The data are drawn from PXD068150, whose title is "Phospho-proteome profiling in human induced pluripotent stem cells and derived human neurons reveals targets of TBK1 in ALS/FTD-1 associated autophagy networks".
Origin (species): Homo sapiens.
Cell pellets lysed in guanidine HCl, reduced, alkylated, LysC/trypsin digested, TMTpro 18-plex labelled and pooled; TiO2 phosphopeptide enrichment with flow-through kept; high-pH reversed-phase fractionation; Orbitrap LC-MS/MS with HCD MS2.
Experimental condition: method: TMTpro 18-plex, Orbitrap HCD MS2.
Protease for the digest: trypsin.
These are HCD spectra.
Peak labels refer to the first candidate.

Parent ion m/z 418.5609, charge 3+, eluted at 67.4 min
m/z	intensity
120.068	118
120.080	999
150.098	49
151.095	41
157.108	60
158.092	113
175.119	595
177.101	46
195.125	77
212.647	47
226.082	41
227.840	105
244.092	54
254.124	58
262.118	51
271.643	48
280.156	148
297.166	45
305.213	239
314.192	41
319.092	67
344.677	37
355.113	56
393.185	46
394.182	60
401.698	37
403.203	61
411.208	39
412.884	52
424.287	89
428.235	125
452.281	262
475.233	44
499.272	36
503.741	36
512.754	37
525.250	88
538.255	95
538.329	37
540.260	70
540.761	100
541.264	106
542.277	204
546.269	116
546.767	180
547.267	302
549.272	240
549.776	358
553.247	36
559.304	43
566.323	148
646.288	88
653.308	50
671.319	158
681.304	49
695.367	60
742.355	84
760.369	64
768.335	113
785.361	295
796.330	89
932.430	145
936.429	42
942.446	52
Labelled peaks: y(1) = 175.119, y(4) = 559.304, y(4)++ = 280.156, y(5)++ = 344.677, y(6)++ = 401.698, b(1) = 452.281, b(2) = 566.323, b(3) = 695.367, y(1)-H2O = 157.108, y(1)-NH3 = 158.092, y(2)-NH3 = 314.192, y(3)-NH3 = 428.235, y(4)-NH3 = 542.277, y(4)-NH3++ = 271.643, y(5)-NH3 = 671.319, y(6)-NH3 = 785.361, y(6)-NH3++ = 393.185, a(1) = 424.287, a(2) = 538.329, p-NH3+++ = 412.884, internal NE-H2O = 226.082, internal NE = 244.092, imm. F = 120.080, intact tag = 305.213
Best match: (tmtpro)-FNENNRR [very strong, 98%]
Modifications: a TMTpro tag on the N-terminus
Calculated monoisotopic mass: 1252.6597 Da
Matched intensity: 53%
Source protein: Galectin-3 (LGALS3, P17931)
Observed mass: 1252.661 Da
Residues the ladder does not order: N4-R6